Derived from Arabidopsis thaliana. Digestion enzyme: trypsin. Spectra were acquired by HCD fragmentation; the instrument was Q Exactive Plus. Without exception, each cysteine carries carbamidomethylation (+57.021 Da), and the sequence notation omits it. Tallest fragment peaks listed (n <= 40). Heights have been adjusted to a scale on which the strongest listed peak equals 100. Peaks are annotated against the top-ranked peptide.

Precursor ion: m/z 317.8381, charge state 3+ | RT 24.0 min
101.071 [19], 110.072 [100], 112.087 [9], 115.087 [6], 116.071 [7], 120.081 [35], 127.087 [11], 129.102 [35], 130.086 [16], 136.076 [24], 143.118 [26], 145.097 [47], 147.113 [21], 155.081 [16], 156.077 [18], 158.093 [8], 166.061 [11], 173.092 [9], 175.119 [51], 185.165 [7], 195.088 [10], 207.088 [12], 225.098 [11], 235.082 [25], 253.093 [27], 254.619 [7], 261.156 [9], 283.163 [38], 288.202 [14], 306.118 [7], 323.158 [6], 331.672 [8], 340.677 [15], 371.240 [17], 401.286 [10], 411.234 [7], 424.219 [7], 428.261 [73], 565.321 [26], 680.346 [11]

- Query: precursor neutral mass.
  The neutral mass is 950.492 Da, from (m/z − 1.00728) × 3.

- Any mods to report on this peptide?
  No modifications to list.

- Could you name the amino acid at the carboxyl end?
  Arginine, R.

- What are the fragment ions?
  110.07 is imm(H), 112.09 is imm(R-17), 145.10 is a2, 155.08 is b2-18, 158.09 is y1-17, 173.09 is b2, 175.12 is y1, 195.09 is HG internal, 225.10 is DH-28 internal, 253.09 is DH internal, 283.16 is y5^2, 331.67 is y6-18^2, 340.68 is y6^2, 371.24 is y3, 411.23 is y4-17, 428.26 is y4, 565.32 is y5, 680.35 is y6

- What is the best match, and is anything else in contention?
  TAVDHGPVR
Confidence in the match: 99%

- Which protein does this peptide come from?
  Mitochondrial ATP-independent inner membrane protease subunit 2 (IMP1B, Q84VZ6), residues 169 to 177 (not unique: other genes encoding it, 2).

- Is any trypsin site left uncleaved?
  The peptide contains none.